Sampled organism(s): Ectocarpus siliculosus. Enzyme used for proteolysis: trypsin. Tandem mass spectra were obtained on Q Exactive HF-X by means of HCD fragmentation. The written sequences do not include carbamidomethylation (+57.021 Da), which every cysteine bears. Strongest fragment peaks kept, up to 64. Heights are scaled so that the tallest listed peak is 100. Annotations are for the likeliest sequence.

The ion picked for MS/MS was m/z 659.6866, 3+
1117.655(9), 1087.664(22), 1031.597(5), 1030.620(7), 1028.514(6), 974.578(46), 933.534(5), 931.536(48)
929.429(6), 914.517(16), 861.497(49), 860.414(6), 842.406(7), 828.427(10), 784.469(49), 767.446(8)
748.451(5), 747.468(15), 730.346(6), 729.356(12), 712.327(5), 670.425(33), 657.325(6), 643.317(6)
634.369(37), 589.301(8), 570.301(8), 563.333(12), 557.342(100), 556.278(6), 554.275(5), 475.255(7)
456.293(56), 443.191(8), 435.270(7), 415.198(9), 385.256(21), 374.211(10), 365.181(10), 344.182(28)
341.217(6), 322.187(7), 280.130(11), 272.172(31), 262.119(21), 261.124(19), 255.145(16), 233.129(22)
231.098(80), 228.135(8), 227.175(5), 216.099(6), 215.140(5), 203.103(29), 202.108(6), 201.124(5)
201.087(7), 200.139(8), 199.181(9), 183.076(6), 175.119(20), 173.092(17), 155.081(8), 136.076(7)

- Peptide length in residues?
  The peptide has 18 residues.

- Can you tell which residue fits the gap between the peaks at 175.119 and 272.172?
  For a gap of 97.053, the match is proline (P), with residue mass 97.053.

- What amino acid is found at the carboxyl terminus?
  R, that is, arginine.

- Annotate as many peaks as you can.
  y5 at 557.342, y4 at 456.293, y7 at 784.469, y8 at 931.536, y6 at 670.425, y2 at 272.172, int(PY-CO) at 233.129, int(FN) at 262.119, y3 at 385.256, y1 at 175.119, int(PY) at 261.124, a2 at 173.092, y2-NH3 at 255.145, y8-NH3 at 914.517, b3-H2O at 280.130, int(PYL) at 374.211, b4-H2O at 443.191, int(NL-CO) at 200.139, int(PYLTN) at 589.301, y7-NH3 at 767.446, int(NL) at 228.135, immonium Y at 136.076, b8-H2O at 842.406, int(PYLT) at 475.255, b2 at 201.087, b5-H2O at 556.278, b2-H2O at 183.076, b6-H2O at 657.325, b8 at 860.414, int(TN) at 216.099, b9-H2O at 929.429, b10-H2O at 1028.514, int(LT) at 215.140

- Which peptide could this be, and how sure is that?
  1) EAPYLTNASVFNLTALPR - confident
Looks chimeric with: TEILNLAQIFR (2+, m/z 659.38): b2 at 231.098, y2 at 322.187, b3 at 344.182, y3 at 435.270, y4 at 563.333, y5 at 634.369, y7 at 861.497, y8 at 974.578, y9 at 1087.664